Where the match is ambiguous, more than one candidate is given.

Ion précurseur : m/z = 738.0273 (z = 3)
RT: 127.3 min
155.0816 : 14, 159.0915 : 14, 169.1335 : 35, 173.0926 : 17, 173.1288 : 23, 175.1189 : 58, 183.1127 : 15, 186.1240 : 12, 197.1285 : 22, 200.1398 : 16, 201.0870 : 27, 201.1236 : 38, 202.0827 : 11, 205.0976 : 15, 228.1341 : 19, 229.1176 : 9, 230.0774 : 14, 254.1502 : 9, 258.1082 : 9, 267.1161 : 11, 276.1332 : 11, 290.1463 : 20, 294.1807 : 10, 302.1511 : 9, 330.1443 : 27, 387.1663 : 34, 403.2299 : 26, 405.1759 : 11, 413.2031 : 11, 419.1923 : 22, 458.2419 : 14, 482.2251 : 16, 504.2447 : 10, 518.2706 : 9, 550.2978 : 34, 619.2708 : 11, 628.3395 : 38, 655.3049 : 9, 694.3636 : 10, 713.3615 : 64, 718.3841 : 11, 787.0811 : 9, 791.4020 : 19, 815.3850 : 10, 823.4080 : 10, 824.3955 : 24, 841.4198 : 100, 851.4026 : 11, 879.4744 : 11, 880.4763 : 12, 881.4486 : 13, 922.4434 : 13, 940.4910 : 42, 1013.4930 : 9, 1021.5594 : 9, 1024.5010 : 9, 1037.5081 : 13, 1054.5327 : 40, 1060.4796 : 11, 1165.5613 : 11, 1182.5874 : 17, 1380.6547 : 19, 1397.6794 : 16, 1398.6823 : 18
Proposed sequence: EAFGVDPVTNQNVQYFLDR - confident
Modified residues: none; Formula: C99H146N26O32; Explained intensity: 72%; Bonds covered: 14 of 18; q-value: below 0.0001; Measured neutral mass: 2211.060 Da
Annotated peaks: int(PV-CO) (169.1335), a2 (173.0926), int(VT-CO) (173.1288), y1 (175.1189), int(VT-H2O) (183.1127), int(PV) (197.1285), int(VQ-CO) (200.1398), b2 (201.0870), int(VT) (201.1236), int(FG) (205.0976), int(VQ) (228.1341), int(LD) (229.1176), int(AFG) (276.1332), y2 (290.1463), b3-H2O (330.1443), b4-H2O (387.1663), y3 (403.2299), b4 (405.1759), int(DPVT) (413.2031), int(FGVD) (419.1923), b5 (504.2447), y4 (550.2978), b6 (619.2708), y5 (713.3615), b8 (815.3850), y6-H2O (823.4080), y6-NH3 (824.3955), y6 (841.4198), y7 (940.4910), y8-NH3 (1037.5081), y8 (1054.5327), y9-NH3 (1165.5613), y9 (1182.5874), y11-NH3 (1380.6547), y11 (1397.6794), y11 isotope (1398.6823)

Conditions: Sample organism: Dicentrarchus labrax. Experimental condition: material: liver; time: 85 days of feeding. enzyme=trypsin. The peptides were measured on Q Exactive.